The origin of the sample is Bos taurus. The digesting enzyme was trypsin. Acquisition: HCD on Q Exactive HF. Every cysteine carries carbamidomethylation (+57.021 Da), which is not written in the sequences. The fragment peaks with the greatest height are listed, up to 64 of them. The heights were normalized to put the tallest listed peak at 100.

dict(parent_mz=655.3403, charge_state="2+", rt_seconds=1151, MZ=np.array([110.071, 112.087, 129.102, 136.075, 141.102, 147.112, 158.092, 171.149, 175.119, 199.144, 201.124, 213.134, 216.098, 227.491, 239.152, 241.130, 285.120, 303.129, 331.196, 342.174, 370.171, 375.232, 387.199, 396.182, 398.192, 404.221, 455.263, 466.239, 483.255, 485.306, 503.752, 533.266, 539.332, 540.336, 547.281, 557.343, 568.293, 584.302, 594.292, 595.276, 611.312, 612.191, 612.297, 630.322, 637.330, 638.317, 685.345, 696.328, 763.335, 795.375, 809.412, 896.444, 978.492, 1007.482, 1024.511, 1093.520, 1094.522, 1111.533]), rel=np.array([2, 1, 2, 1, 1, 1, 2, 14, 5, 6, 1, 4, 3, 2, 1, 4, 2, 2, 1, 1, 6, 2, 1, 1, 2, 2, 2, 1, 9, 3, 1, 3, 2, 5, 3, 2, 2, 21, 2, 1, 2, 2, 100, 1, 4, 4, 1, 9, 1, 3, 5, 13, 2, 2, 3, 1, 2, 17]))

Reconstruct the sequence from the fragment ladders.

Precursor (2+) at m/z 655.3403: neutral mass 1308.666 Da.

y-ion series, C-terminus onward, starting at 19.018 (water plus a proton):
y1 175.119: +156.101 = R
y3 404.221: +229.102 = possibly Q + T
y4 533.266: +129.045 = E
y5 696.328: +163.062 = Y
y6 809.412: +113.084 = L/I
y7 896.444: +87.032 = S
y8 1024.511: +128.067 = Q
y9 1111.533: +87.022 = S
Remaining mass between the last y ion and MH+: 198.14 = maybe V + V

That gives [198.14 Da]SQSLYE[229.102 Da]R; these steps do not settle the rest. L is written for L/I.

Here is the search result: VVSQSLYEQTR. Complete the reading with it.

The gap of 198.14 is VV, calculated 198.137.
The gap of 229.102 is QT, calculated 229.106.
Calculated mass 1308.667 Da; observed 1308.666 Da.

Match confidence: very high, 99%
Assigned peaks: imm(R-NH3) 112.087, imm(Y) 136.075, y1-NH3 158.092, a2 171.149, y1 175.119, b2 199.144, internal-SQS-H2O 285.120, internal-SQS 303.129, y3-NH3 387.199, y3 404.221, b5-H2O 483.255, y8-H2O++ 503.752, y4 533.266, y5 696.328, y6 809.412, y7 896.444, y8-NH3 1007.482, y8 1024.511, y9-H2O 1093.520, y9 1111.533